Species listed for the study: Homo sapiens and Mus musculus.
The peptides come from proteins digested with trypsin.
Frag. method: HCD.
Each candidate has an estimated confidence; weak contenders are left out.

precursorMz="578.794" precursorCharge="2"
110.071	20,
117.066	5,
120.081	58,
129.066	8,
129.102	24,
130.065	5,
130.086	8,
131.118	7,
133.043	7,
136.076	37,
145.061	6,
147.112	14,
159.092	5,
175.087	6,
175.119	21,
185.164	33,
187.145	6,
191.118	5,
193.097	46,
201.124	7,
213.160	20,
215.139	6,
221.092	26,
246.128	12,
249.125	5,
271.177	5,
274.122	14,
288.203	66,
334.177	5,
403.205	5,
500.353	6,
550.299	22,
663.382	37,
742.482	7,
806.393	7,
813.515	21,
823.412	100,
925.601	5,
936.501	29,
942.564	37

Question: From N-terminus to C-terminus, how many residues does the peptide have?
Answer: It contains 9 residues.

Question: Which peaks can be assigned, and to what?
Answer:
mz,ion
120.08,imm F
133.04,imm C(cam)
136.08,imm Y
175.12,y(1)
193.10,a(2)
221.09,b(2)
246.13,int IC[+57.0215]-CO
271.18,y(2)-NH3
274.12,int IC[+57.0215]
288.20,y(2)
334.18,b(3)
403.21,y(6)-H2O^2
550.30,y(4)
663.38,y(5)
806.39,y(6)-NH3
823.41,y(6)
936.50,y(7)

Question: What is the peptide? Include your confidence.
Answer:
1. GYIC[+57.0215]IFDIR (high)

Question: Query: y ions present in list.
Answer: y1, y2, y4, y5, y6 and y7.

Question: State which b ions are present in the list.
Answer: b2 and b3.

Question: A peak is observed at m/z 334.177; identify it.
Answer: The peak at m/z 334.177 is the ion b(3), which here means the first 3 residues (GYI), charge 1+.

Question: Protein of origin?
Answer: DmX-like protein 2 (Dmxl2, Q8BPN8, Mus musculus), residues 2918 to 2926.